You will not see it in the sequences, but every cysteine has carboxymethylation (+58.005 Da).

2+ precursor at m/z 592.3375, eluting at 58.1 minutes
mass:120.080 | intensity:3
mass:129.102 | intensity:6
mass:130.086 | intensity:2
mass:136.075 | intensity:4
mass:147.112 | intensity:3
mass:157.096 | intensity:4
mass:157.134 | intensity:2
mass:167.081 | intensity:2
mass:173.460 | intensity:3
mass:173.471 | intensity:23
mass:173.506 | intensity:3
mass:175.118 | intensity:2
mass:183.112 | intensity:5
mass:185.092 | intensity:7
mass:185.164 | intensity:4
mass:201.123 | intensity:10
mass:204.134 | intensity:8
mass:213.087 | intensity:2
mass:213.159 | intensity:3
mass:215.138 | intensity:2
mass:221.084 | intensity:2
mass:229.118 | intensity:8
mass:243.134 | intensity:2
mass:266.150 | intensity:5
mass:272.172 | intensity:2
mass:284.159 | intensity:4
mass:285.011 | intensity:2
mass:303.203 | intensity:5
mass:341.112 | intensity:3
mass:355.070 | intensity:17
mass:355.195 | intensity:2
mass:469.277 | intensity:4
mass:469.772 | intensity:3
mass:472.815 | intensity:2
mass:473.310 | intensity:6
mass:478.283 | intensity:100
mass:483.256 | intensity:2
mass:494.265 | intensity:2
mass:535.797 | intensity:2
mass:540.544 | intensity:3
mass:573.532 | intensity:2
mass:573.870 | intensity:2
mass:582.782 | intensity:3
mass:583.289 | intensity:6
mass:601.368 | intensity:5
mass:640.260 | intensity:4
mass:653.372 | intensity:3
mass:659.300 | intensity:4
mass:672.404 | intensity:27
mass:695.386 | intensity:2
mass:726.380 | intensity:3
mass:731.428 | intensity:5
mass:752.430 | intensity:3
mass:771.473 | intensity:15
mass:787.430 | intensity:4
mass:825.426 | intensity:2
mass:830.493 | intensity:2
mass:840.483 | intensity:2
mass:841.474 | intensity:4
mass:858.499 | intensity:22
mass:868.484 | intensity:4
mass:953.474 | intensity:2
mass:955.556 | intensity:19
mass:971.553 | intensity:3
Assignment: LDPSVAQGLVGK (almost certain)
Mods: none | Share of listed intensity explained: 68% | Bonds covered: 10 of 11 | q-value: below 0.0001 | Observed mass: 1182.660 Da
Interpreted peaks:
mass:120.080 | intensity:3 | annotation:?
mass:129.102 | intensity:6 | annotation:y1-H2O
mass:130.086 | intensity:2 | annotation:y1-NH3
mass:136.075 | intensity:4 | annotation:?
mass:147.112 | intensity:3 | annotation:y1
mass:157.096 | intensity:4 | annotation:int. VG
mass:157.134 | intensity:2 | annotation:?
mass:167.081 | intensity:2 | annotation:int. PS-H2O
mass:173.460 | intensity:3 | annotation:?
mass:173.471 | intensity:23 | annotation:?
mass:173.506 | intensity:3 | annotation:?
mass:175.118 | intensity:2 | annotation:?
mass:183.112 | intensity:5 | annotation:?
mass:185.092 | intensity:7 | annotation:int. PS
mass:185.164 | intensity:4 | annotation:int. LV-CO
mass:201.123 | intensity:10 | annotation:a2
mass:204.134 | intensity:8 | annotation:y2
mass:213.087 | intensity:2 | annotation:int. DP
mass:213.159 | intensity:3 | annotation:int. LV
mass:215.138 | intensity:2 | annotation:?
mass:221.084 | intensity:2 | annotation:?
mass:229.118 | intensity:8 | annotation:b2
mass:243.134 | intensity:2 | annotation:?
mass:266.150 | intensity:5 | annotation:int. PSV-H2O
mass:272.172 | intensity:2 | annotation:?
mass:284.159 | intensity:4 | annotation:int. PSV
mass:285.011 | intensity:2 | annotation:?
mass:303.203 | intensity:5 | annotation:y3
mass:341.112 | intensity:3 | annotation:?
mass:355.070 | intensity:17 | annotation:?
mass:355.195 | intensity:2 | annotation:int. PSVA
mass:469.277 | intensity:4 | annotation:y10-H2O++
mass:469.772 | intensity:3 | annotation:y10-NH3++
mass:472.815 | intensity:2 | annotation:?
mass:473.310 | intensity:6 | annotation:y5
mass:478.283 | intensity:100 | annotation:y10++
mass:483.256 | intensity:2 | annotation:int. PSVAQ
mass:494.265 | intensity:2 | annotation:b5-H2O
mass:535.797 | intensity:2 | annotation:y11++
mass:540.544 | intensity:3 | annotation:?
mass:573.532 | intensity:2 | annotation:?
mass:573.870 | intensity:2 | annotation:?
mass:582.782 | intensity:3 | annotation:?
mass:583.289 | intensity:6 | annotation:?
mass:601.368 | intensity:5 | annotation:y6
mass:640.260 | intensity:4 | annotation:?
mass:653.372 | intensity:3 | annotation:?
mass:659.300 | intensity:4 | annotation:?
mass:672.404 | intensity:27 | annotation:y7
mass:695.386 | intensity:2 | annotation:?
mass:726.380 | intensity:3 | annotation:?
mass:731.428 | intensity:5 | annotation:?
mass:752.430 | intensity:3 | annotation:?
mass:771.473 | intensity:15 | annotation:y8
mass:787.430 | intensity:4 | annotation:?
mass:825.426 | intensity:2 | annotation:?
mass:830.493 | intensity:2 | annotation:?
mass:840.483 | intensity:2 | annotation:?
mass:841.474 | intensity:4 | annotation:y9-NH3
mass:858.499 | intensity:22 | annotation:y9
mass:868.484 | intensity:4 | annotation:?
mass:953.474 | intensity:2 | annotation:?
mass:955.556 | intensity:19 | annotation:y10
mass:971.553 | intensity:3 | annotation:?

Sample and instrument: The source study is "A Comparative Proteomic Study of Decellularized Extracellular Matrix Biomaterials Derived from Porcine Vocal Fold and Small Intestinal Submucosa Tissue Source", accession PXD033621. Origin (species): Sus scrofa. Sample details: material: vocal fold; treatment: decellularized. Enzyme used for proteolysis: trypsin. Mass spectrometer: Orbitrap Fusion.